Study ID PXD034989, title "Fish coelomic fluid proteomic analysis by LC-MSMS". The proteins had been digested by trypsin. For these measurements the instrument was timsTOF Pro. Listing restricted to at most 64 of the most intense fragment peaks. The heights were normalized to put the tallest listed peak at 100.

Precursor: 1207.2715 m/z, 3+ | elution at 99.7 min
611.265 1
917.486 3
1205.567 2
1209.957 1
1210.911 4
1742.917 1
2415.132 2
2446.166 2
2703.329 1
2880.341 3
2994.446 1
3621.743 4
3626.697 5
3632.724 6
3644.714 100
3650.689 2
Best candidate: (-17.03)-QELQEALTSM(+15.99)GLGSLFSSPNLSGVSAVPLQVSSMR
Conf.: tentative, 60%
Measured neutral mass: 3618.793 Da
Peaks accounted for: 917.486 = y8, 611.265 = b5, 2446.166 = b24, 2703.329 = b27